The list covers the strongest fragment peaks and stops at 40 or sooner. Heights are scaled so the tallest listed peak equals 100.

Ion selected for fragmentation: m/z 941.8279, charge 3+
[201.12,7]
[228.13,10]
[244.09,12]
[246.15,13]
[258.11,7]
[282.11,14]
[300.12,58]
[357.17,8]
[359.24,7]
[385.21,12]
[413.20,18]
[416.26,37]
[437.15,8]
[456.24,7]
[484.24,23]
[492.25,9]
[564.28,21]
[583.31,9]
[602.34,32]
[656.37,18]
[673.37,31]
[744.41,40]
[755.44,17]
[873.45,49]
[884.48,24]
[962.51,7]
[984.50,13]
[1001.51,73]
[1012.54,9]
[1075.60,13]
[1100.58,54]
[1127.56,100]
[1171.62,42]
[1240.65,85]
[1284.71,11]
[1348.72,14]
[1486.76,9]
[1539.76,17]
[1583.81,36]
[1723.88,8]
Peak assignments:
mz,ion
246.15,y2
359.24,y3
416.26,y4
602.34,y5
673.37,y6
744.41,y7
873.45,y8
1001.51,y9
1100.58,y10
1171.62,y11
1486.76,y14
1583.81,y15
656.37,b6
755.44,b7
884.48,b8
1012.54,b9
1127.56,b10
564.28,b10(2+)
1240.65,b11
1539.76,b14
1723.88,b16
984.50,y9-17
492.25,y9-18(2+)
228.13,VQ internal
244.09,QD internal
258.11,EQ internal
282.11,PSD-18 internal
300.12,PSD internal
357.17,VEQ internal
413.20,DLPS internal
484.24,PSDLA internal
583.31,PSDLAV internal
Best match: TAVRIN[+0.9840]VEQDLPSDLAVQEAAWGLAR - 90%
Modifications: deamidation on N6
Chemical formula: C123H199N35O41
Calculated mass: 2822.4563 Da
Error: +2.0 ppm
Backbone bonds with an ion: 18 of 25
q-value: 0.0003
Protein match: Fructose-bisphosphate aldolase (PTTT1_LOCUS32961, A0A8J9TRB0)
Order taken from the database: T1-N6, S13-D14, A25-R26

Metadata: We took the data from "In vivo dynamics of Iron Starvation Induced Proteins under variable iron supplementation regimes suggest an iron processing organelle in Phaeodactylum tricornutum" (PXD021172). Taxon: Phaeodactylum tricornutum. Conditions of this sample: material: cells. The enzyme used for digestion was trypsin. Data acquired on Q Exactive Plus.